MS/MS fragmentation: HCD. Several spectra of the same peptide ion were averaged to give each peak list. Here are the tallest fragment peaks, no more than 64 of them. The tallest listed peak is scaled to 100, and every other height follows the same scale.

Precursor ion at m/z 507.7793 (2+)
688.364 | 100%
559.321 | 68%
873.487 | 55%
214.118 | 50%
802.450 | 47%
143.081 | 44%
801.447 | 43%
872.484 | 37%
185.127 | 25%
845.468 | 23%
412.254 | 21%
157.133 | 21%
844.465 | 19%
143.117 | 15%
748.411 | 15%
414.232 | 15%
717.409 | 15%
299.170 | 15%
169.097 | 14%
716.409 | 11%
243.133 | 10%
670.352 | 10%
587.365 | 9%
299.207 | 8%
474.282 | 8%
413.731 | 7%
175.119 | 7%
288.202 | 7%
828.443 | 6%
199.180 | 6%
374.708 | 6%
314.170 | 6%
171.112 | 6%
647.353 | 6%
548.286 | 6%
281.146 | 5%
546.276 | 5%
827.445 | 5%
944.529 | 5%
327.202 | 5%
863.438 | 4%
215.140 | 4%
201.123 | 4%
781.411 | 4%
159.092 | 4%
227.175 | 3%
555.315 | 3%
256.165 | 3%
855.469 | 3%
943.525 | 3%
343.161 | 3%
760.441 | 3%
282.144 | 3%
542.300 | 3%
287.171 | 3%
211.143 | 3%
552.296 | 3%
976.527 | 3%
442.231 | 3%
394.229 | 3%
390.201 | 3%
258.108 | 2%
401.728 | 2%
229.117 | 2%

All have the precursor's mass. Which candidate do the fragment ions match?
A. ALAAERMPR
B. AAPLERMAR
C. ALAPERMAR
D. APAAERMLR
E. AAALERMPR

E, AAALERMPR. Looking at matched b and y ions, we get 7 for A, 4 for B, 4 for C, 4 for D and 9 for E.

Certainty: secure, 99%
Interpreted peaks:
b2 143.081
internal AL-CO 157.133
y1 175.119
internal AL 185.127
b3 214.118
internal LE-CO 215.140
internal LE 243.133
internal AAL 256.165
a4 299.207
internal ALE 314.170
b4 327.202
y4-NH3 542.300
y4 559.321
y5-H2O 670.352
y5 688.364
y6 801.447
y7-NH3 855.469
y7 872.484
y8 943.525